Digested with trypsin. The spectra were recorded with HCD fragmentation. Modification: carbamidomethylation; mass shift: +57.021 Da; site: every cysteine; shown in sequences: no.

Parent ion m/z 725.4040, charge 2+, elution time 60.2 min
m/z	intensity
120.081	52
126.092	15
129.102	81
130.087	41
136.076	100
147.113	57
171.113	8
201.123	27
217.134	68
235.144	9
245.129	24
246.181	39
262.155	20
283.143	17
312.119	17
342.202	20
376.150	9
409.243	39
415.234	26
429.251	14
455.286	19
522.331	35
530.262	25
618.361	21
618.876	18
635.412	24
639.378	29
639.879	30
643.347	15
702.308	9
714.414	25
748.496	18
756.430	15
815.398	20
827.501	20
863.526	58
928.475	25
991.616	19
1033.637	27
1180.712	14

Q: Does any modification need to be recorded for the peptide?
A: Yes, specifically acetylation on the N-terminus.

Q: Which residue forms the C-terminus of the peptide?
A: K, that is, lysine.

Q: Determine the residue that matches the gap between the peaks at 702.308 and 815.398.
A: That is a gap of 113.090, so it matches leucine or isoleucine (L/I) (residue mass 113.084).

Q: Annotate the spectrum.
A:
mz,ion
147.113,y(1) +K
246.181,y(2) +V
409.243,y(3) +Y
522.331,y(4) +L
635.412,y(5) +I
748.496,y(6) +I
863.526,y(7) +D
991.616,y(8) +K
312.119,b(3) +[Acetyl]-GDP
702.308,b(6) +FKD
815.398,b(7) +I
928.475,b(8) +I
129.102,y(1)-18
130.087,y(1)-17
643.347,b(11)-18^2+
217.134,int PF-28
245.129,int PF
342.202,int DII
455.286,int DIIL
714.414,int PFKDII
120.081,F immonium
136.076,Y immonium

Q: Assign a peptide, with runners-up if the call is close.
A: [Acetyl]-GDPFKDIILYVK - almost certain

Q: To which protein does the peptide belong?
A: eIF5-mimic protein 2 (BZW1, Q7L1Q6), residues 268 to 279.

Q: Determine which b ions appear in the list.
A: b3, b6, b7 and b8.

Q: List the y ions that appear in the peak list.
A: y1, y2, y3, y4, y5, y6, y7 and y8.

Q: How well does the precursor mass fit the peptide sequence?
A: Expected m/z 725.4030; deviation +1.3 ppm.